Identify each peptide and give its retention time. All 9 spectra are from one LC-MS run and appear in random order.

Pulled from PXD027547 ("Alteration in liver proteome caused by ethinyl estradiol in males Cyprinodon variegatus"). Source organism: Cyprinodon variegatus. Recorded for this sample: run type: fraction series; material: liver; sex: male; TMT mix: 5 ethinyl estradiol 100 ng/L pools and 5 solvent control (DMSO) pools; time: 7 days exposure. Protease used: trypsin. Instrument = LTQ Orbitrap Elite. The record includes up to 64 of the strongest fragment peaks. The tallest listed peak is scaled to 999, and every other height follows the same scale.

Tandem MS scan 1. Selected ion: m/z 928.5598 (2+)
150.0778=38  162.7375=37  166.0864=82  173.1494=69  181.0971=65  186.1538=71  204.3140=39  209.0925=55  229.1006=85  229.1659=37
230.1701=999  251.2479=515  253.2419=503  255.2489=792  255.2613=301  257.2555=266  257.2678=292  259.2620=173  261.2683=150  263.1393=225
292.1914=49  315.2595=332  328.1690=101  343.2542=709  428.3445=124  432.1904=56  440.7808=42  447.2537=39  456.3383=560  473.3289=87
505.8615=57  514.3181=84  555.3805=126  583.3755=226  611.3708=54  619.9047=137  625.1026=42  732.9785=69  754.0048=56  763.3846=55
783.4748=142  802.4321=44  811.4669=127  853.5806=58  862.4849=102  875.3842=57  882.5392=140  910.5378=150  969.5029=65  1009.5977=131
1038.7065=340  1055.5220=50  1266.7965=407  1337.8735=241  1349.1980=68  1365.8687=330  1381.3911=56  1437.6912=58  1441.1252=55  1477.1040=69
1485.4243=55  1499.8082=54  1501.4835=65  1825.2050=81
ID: [+229.1629]-LIPQK[+229.1629]PMVVEPF
How sure: 0.99
Explained peaks: y1 at 166.0864 | whole tag at 230.1701 | y2 at 263.1393 | a1 at 315.2595 | internal PMV at 328.1690 | b1 at 343.2542 | a2 at 428.3445 | b2 at 456.3383 | internal PQK[+229.1629] at 583.3755 | b9(2+) at 732.9785 | internal PQK[+229.1629]PM at 811.4669 | internal PQK[+229.1629]PMV at 910.5378 | b5 at 1038.7065 | b7 at 1266.7965 | a8 at 1337.8735 | b8 at 1365.8687
tR = 156.6 min

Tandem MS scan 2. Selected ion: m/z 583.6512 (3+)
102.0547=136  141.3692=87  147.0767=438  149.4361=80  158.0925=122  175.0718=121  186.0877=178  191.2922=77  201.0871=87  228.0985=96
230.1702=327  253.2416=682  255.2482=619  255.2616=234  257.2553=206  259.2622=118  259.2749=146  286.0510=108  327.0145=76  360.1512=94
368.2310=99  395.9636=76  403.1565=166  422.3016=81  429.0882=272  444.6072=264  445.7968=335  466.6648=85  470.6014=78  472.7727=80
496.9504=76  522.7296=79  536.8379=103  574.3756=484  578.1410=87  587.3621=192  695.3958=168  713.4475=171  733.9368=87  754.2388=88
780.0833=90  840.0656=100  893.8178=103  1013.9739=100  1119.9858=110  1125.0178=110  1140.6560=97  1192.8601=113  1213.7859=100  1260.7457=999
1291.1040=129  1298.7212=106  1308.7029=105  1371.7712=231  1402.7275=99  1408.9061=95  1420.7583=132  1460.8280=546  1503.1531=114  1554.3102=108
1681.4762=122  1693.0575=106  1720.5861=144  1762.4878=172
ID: SSNAESTQTIRPTK[+229.1629]
How sure: 0.99
Explained peaks: E immonium at 102.0547 | a2 at 147.0767 | b2 at 175.0718 | whole tag at 230.1702 | b4 at 360.1512 | y7(2+) at 536.8379 | y3 at 574.3756 | y8(2+) at 587.3621 | y10(2+) at 695.3958 | y4-NH3 at 713.4475 | y9 at 1260.7457 | y10-H2O at 1371.7712 | y11 at 1460.8280
tR = 42.7 min

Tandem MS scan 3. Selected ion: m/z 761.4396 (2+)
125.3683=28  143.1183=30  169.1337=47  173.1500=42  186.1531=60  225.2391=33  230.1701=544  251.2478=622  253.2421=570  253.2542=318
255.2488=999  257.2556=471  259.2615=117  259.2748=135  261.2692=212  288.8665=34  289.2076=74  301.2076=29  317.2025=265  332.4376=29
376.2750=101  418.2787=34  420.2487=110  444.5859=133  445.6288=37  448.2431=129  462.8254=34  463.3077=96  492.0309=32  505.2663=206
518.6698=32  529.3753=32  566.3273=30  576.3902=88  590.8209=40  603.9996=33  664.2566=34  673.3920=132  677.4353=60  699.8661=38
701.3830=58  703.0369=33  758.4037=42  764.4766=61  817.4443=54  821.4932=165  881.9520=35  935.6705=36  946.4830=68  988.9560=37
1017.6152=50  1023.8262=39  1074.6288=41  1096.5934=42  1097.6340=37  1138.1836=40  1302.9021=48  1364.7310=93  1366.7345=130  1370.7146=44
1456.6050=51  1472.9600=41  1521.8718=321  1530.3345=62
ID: [+229.1629]-SMGPVGSTLSK[+229.1629]
How sure: 0.99
Explained peaks: whole tag at 230.1701 | a1 at 289.2076 | b1 at 317.2025 | y1 at 376.2750 | a2 at 420.2487 | b2 at 448.2431 | y2 at 463.3077 | b3 at 505.2663 | y3 at 576.3902 | a5 at 673.3920 | y4 at 677.4353 | b5 at 701.3830 | b6 at 758.4037 | y5 at 764.4766 | y6 at 821.4932 | b8 at 946.4830 | y8 at 1017.6152 | y9 at 1074.6288 | precursor at 1521.8718
tR = 94.2 min

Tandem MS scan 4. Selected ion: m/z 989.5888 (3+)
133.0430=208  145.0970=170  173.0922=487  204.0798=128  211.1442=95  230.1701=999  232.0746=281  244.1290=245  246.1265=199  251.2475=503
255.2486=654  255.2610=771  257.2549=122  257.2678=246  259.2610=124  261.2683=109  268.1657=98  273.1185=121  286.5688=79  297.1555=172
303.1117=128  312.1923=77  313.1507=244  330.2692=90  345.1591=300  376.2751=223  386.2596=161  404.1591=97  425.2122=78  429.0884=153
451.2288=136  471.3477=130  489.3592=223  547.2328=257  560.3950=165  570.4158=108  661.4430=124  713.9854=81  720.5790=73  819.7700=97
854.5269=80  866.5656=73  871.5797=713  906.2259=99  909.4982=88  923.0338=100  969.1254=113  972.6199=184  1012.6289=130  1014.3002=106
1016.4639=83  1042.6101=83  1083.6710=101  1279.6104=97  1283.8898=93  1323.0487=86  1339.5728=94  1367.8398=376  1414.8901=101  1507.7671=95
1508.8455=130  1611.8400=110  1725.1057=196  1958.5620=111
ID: TAAC[+57.0215]LAAGNTVVLK[+229.1629]PAQVTPLTALK[+229.1629]
How sure: 0.99
Explained peaks: C(cam) immonium at 133.0430 | a2 at 145.0970 | b2 at 173.0922 | whole tag at 230.1701 | b3 at 244.1290 | internal GNT at 273.1185 | internal PAQ at 297.1555 | internal AAC[+57.0215] at 303.1117 | internal TPL at 312.1923 | internal AC[+57.0215]L at 345.1591 | y1 at 376.2751 | b4 at 404.1591 | y2-H2O at 471.3477 | y2 at 489.3592 | y3 at 560.3950 | internal VLK[+229.1629] at 570.4158 | y4 at 661.4430 | y6 at 871.5797 | y14(2+) at 969.1254 | y7 at 972.6199 | y11 at 1367.8398 | y12 at 1725.1057
tR = 134.2 min

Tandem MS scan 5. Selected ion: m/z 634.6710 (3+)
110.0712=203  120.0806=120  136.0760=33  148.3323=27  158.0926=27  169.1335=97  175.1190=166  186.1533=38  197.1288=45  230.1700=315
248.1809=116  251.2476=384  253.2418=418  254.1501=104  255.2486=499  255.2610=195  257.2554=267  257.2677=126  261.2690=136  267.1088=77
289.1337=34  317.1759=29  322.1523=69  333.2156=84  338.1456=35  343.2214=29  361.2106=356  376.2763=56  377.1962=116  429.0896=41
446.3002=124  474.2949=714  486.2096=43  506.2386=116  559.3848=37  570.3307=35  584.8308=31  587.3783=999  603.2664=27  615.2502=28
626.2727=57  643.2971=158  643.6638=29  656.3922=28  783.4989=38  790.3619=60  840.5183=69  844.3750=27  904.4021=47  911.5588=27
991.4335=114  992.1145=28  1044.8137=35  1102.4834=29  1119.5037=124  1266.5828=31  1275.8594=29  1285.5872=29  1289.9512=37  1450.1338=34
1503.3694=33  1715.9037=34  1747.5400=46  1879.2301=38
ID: [+229.1629]-MILPVGASNFHEAMR
How sure: 0.99
Explained peaks: H immonium at 110.0712 | F immonium at 120.0806 | y1-NH3 at 158.0926 | internal PV-CO at 169.1335 | y1 at 175.1190 | internal PV at 197.1288 | whole tag at 230.1700 | internal PVG at 254.1501 | internal HE at 267.1088 | y2-NH3 at 289.1337 | y5(2+) at 322.1523 | a1 at 333.2156 | internal HEA at 338.1456 | b1 at 361.2106 | y3 at 377.1962 | a2 at 446.3002 | b2 at 474.2949 | internal SNFH at 486.2096 | y4 at 506.2386 | a3 at 559.3848 | b3 at 587.3783 | y5-NH3 at 626.2727 | y5 at 643.2971 | b5 at 783.4989 | y6 at 790.3619 | b6 at 840.5183 | y7 at 904.4021 | b7 at 911.5588 | y8 at 991.4335 | y10 at 1119.5037
tR = 115.9 min

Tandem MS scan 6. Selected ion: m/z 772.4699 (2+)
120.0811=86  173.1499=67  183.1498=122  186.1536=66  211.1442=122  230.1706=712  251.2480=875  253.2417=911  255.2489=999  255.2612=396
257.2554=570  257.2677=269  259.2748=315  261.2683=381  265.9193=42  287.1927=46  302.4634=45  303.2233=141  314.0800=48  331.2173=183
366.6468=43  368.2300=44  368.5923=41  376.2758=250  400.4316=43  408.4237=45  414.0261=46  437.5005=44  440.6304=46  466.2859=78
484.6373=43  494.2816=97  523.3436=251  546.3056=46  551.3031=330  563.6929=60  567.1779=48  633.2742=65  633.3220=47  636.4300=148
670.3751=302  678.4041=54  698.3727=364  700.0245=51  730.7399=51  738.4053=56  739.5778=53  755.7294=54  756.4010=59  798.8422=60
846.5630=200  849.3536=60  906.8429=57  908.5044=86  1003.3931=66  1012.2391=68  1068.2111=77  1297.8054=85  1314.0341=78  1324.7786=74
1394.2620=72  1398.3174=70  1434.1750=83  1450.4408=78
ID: [+229.1629]-TYGFPIIFK[+229.1629]
How sure: 0.99
Explained peaks: F immonium at 120.0811 | whole tag at 230.1706 | a1 at 303.2233 | b1 at 331.2173 | y1 at 376.2758 | a2 at 466.2859 | b2 at 494.2816 | y2 at 523.3436 | b3 at 551.3031 | y3 at 636.4300 | a4 at 670.3751 | b4 at 698.3727 | y5 at 846.5630 | b6 at 908.5044
tR = 159.3 min

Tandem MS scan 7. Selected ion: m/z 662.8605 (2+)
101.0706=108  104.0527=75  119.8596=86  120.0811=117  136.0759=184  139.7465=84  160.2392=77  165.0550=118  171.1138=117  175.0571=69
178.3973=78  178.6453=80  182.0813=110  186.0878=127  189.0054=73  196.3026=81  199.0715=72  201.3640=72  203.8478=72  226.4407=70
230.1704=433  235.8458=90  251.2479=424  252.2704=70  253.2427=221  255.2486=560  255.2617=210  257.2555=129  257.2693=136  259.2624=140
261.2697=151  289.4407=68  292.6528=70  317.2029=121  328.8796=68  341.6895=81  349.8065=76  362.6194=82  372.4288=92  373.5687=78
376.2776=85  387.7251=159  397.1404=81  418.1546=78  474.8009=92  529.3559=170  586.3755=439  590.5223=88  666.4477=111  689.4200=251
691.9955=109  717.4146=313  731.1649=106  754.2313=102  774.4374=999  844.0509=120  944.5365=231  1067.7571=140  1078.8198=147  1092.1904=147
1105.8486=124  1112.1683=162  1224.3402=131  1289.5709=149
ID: [+229.1629]-SVIGMGIGAGAY
How sure: 0.99
Explained peaks: M immonium at 104.0527 | Y immonium at 136.0759 | y1 at 182.0813 | internal GAG at 186.0878 | whole tag at 230.1704 | b1 at 317.2029 | b3 at 529.3559 | b4 at 586.3755 | a5 at 689.4200 | b5 at 717.4146 | b6 at 774.4374 | b8 at 944.5365
tR = 147.8 min

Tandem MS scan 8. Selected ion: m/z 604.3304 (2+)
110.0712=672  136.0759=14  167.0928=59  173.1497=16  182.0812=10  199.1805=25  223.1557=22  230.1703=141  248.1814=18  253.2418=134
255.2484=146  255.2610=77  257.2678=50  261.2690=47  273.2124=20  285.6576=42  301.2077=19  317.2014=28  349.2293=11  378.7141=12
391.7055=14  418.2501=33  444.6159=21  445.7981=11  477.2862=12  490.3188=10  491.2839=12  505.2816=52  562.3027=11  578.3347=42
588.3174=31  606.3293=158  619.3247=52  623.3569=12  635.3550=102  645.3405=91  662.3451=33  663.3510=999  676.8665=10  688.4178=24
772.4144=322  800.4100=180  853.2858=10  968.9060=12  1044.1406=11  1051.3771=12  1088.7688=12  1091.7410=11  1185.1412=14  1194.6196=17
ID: [+229.1629]-STSTGHLIY
How sure: 0.99
Explained peaks: H immonium at 110.0712 | Y immonium at 136.0759 | y1 at 182.0812 | whole tag at 230.1703 | b1 at 317.2014 | b6-H2O(2+) at 391.7055 | b2 at 418.2501 | a3 at 477.2862 | b3 at 505.2816 | a4 at 578.3347 | b4-H2O at 588.3174 | b4 at 606.3293 | a5 at 635.3550 | b5-H2O at 645.3405 | b5 at 663.3510 | a6 at 772.4144 | b6 at 800.4100
tR = 77.8 min

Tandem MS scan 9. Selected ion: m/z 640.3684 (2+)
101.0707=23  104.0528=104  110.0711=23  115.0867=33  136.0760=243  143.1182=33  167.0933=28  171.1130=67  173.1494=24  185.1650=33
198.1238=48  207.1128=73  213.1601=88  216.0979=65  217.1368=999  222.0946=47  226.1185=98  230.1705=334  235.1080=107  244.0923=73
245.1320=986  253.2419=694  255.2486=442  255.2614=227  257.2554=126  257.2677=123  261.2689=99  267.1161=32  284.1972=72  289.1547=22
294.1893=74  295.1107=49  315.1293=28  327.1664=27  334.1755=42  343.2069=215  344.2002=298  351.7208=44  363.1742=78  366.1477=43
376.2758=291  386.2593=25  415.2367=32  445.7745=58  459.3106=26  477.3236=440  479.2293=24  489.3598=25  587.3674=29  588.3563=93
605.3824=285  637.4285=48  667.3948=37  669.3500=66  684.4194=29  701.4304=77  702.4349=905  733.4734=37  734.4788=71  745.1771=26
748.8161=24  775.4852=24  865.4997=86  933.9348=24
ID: MLVAYPQTK[+229.1629]
How sure: 0.99
Explained peaks: Q immonium at 101.0707 | M immonium at 104.0528 | Y immonium at 136.0760 | internal VA-CO at 143.1182 | internal VA at 171.1130 | internal LV-CO at 185.1650 | internal PQ-CO at 198.1238 | internal AY-CO at 207.1128 | internal LV at 213.1601 | a2 at 217.1368 | internal PQ at 226.1185 | whole tag at 230.1705 | internal AY at 235.1080 | b2 at 245.1320 | internal LVA at 284.1972 | internal PQT at 327.1664 | internal VAY at 334.1755 | y4-NH3(2+) at 343.2069 | b3 at 344.2002 | y4(2+) at 351.7208 | y1 at 376.2758 | b4 at 415.2367 | y2-H2O at 459.3106 | y2 at 477.3236 | y3-H2O at 587.3674 | y3-NH3 at 588.3563 | y3 at 605.3824 | y4-H2O at 684.4194 | y4 at 702.4349 | y5 at 865.4997
tR = 86.8 min